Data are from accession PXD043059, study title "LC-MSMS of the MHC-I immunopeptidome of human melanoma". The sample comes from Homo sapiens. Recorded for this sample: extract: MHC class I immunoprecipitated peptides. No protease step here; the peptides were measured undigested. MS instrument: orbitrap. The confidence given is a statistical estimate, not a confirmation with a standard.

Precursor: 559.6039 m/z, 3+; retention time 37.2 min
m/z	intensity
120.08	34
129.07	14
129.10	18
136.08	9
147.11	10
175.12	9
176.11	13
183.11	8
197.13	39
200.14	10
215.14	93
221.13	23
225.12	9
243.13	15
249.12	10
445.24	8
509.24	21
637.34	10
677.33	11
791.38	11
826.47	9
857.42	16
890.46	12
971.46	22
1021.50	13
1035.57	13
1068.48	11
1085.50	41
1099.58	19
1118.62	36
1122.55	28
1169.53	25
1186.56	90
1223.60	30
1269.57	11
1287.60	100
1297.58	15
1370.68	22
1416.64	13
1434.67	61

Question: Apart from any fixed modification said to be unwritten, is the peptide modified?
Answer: Yes. What should be reported: oxidation on M12.

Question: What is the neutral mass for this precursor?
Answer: It is 1675.790 Da, since (m/z − 1.00728) × 3 gives that value.

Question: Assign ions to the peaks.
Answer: 129.10 = y1-H2O, 136.08 = Y immonium, 147.11 = y1, 215.14 = a2, 221.13 = int(FT-CO), 225.12 = b2-H2O, 243.13 = b2, 249.12 = int(FT), 445.24 = y4-CH4SO, 509.24 = y4, 637.34 = y5, 857.42 = y7, 971.46 = y8, 1021.50 = y9-CH4SO, 1068.48 = y9-NH3, 1085.50 = y9, 1169.53 = y10-NH3, 1186.56 = y10, 1223.60 = y11-CH4SO, 1287.60 = y11, 1370.68 = y12-CH4SO, 1434.67 = y12

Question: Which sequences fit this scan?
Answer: EIFTTNNGYKSM[Oxidation]QK - 99%

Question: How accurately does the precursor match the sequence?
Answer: Error +1.4 ppm vs. calculated m/z 559.6031.

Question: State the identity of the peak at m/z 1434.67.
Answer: At m/z 1434.67: y12, corresponding to the last 12 residues (FTTNNGYKSMQK), charge 1+.

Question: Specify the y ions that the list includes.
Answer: y1, y4, y5, y7, y8, y9, y10, y11 and y12.

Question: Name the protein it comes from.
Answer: Intraflagellar transport protein 52 homolog (IFT52, Q9Y366), residues 17 to 30.